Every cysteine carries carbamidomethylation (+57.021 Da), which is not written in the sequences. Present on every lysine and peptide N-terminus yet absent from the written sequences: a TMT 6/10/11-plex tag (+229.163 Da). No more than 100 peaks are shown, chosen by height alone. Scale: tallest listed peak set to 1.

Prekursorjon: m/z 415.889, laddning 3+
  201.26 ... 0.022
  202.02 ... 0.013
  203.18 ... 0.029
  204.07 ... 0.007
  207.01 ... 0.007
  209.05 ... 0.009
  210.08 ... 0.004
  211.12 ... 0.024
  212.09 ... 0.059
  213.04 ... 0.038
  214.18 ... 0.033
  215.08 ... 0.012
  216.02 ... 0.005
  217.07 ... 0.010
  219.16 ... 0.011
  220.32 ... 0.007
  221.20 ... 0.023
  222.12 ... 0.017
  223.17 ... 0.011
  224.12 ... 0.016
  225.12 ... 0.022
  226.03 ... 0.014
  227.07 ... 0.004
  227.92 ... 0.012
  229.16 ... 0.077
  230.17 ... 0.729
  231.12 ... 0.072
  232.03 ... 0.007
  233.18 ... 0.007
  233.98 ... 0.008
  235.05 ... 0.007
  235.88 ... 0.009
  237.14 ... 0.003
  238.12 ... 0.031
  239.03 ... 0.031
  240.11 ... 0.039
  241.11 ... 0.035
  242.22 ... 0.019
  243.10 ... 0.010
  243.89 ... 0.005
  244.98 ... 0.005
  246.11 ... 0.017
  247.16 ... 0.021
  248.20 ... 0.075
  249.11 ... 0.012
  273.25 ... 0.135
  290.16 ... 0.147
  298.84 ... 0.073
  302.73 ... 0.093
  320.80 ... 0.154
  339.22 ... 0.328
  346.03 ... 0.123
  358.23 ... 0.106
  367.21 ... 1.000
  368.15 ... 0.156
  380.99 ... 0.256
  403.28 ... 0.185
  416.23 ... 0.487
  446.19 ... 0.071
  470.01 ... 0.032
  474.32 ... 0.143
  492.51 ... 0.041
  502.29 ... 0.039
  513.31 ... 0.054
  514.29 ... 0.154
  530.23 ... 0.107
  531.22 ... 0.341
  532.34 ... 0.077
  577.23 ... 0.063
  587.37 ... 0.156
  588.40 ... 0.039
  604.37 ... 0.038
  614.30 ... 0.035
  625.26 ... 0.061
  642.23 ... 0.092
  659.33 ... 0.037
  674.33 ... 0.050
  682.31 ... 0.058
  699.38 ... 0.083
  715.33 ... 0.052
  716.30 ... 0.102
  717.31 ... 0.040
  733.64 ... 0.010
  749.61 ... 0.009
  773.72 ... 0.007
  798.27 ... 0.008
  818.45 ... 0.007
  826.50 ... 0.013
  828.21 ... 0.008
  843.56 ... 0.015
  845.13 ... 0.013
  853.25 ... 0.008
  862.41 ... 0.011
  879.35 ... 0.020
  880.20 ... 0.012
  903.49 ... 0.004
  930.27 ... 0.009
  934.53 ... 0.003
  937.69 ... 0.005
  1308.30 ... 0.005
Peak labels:
290.16 y_2
403.28 y_3
531.22 y_4
659.33 y_5
716.30 y_6
879.35 y_7
367.21 b_1
530.23 b_2
587.37 b_3
715.33 b_4
358.23 b_4++
273.25 y_2-NH3
514.29 y_4-NH3
642.23 y_5-NH3
699.38 y_6-NH3
339.22 a_1
502.29 a_2
368.15 b_1 isotope
532.34 y_4 isotope
588.40 b_3 isotope
717.31 y_6 isotope
880.20 y_7 isotope
Best hit: HYGQQIDR (prob. 0.99)
Modified residues: only the fixed ones; Molecular formula: C51[13C]4H85N16[15N]O16; Explained intensity: 49%; Cleavages seen: 6 of 7; From protein: Zinc phosphodiesterase ELAC protein 2 (Elac2, Q80Y81); Position in protein: 523-530

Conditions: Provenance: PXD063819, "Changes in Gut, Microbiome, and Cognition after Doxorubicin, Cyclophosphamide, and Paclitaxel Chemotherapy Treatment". Biological source: Mus musculus. The sample was digested using trypsin. Instrument for these spectra: Orbitrap Eclipse. Fragment tolerance: 0.5 m/z.